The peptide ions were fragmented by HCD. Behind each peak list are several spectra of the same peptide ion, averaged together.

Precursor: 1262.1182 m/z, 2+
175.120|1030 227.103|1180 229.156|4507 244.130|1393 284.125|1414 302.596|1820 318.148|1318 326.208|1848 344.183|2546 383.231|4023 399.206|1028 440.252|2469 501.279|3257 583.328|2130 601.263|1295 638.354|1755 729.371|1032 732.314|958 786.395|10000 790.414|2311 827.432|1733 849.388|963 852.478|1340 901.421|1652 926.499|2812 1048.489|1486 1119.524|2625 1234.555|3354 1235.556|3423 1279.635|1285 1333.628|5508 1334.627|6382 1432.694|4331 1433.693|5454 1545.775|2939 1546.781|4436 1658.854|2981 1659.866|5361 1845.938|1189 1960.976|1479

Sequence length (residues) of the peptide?
Residue count: 23.

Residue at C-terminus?
Arginine (R)

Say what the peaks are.
175.120 [y(1) +R] | 501.279 [y(4) +PQT] | 729.371 [y(6) +PM] | 786.395 [y(7) +G] | 901.421 [y(8) +D] | 1048.489 [y(9) +F] | 1119.524 [y(10) +A] | 1234.555 [y(11) +D] | 1333.628 [y(12) +V] | 1432.694 [y(13) +V] | 1545.775 [y(14) +L] | 1658.854 [y(15) +L] | 318.148 [b(3) +VMS] | 1235.556 [y(11) isotope] | 1334.627 [y(12) isotope] | 1433.693 [y(13) isotope] | 1546.781 [y(14) isotope] | 1659.866 [y(15) isotope]

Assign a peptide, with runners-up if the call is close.
VMSM(ox)VDSVLLVVDAFDGPMPQTR, fairly high, 90%; or VM(ox)SMVDSVLLVVDAFDGPMPQTR, very low, 5%
The fragments leave the site open.